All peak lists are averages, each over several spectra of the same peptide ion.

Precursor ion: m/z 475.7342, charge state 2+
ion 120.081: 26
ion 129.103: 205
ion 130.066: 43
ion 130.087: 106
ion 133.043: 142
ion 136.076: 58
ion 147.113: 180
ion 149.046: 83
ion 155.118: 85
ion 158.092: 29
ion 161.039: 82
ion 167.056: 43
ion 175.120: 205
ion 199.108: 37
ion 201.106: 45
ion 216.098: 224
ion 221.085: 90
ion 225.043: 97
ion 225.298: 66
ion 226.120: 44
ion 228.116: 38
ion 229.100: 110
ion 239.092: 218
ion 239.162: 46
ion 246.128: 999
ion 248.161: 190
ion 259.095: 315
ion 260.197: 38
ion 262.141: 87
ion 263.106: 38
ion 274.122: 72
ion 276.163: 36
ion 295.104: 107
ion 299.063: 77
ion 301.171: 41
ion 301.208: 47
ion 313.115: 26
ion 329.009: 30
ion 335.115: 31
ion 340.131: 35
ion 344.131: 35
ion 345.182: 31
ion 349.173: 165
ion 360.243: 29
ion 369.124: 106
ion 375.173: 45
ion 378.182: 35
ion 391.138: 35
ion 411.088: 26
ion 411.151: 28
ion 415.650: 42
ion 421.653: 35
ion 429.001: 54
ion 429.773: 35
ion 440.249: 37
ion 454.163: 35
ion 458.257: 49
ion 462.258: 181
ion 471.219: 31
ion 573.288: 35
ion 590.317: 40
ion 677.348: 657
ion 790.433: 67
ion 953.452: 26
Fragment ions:
147.113  y1
262.141  y2
349.173  y3
462.258  y4
590.317  y5
677.348  y6
790.433  y7
274.122  b2
129.103  y1-H2O
130.087  y1-NH3
573.288  y5-NH3
133.043  a1
246.128  a2
216.098  SQ internal
ID: C(cam)ISQLSDK (0.99)
Formula: C38H67N11O15S | Calculated mass: 949.4539 Da

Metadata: Species of origin: Escherichia coli. Method used for fragmentation: HCD.